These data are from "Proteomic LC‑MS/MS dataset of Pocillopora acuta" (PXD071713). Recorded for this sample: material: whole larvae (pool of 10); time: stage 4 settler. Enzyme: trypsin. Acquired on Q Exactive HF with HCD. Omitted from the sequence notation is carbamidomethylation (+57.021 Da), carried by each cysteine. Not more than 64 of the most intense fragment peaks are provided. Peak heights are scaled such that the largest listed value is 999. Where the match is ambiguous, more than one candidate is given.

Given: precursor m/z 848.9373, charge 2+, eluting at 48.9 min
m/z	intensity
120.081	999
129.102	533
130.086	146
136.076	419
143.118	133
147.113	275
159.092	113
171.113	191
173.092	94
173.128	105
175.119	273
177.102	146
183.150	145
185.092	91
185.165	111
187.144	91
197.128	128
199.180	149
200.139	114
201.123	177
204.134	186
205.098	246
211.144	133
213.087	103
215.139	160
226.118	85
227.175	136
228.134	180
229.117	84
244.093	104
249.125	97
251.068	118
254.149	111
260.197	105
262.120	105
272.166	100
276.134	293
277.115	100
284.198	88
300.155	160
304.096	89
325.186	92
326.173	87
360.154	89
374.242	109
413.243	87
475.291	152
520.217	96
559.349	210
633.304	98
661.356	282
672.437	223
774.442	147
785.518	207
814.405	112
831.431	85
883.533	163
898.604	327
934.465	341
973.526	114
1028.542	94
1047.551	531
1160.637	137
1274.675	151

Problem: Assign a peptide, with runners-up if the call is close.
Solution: GFAFNILCIGETGIGK 0.99

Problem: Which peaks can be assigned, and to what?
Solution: 120.081 -> imm F; 129.102 -> y1-H2O+; 130.086 -> y1-NH3+; 147.113 -> y1+; 177.102 -> a2+; 204.134 -> y2+; 205.098 -> b2+; 228.134 -> internal-GIG; 276.134 -> b3+; 300.155 -> internal-IGE; 374.242 -> y4+; 475.291 -> y5+; 520.217 -> b5-NH3+; 633.304 -> b6-NH3+; 661.356 -> y7+; 774.442 -> y8+; 934.465 -> y9+; 1047.551 -> y10+; 1160.637 -> y11+; 1274.675 -> y12+

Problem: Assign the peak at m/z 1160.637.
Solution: m/z 1160.637 corresponds to y11+, i.e. the last 11 residues (ILCIGETGIGK), charge 1+.

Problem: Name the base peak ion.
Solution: The ion imm F accounts for m/z 120.081: the immonium ion of phenylalanine.

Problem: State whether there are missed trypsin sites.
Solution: No missed cleavages.

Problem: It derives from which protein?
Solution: Septin (pdam_00021392, A0A3M6UXL2, Pocillopora damicornis), residues 42 to 57; it is shared, with other genes numbering 1.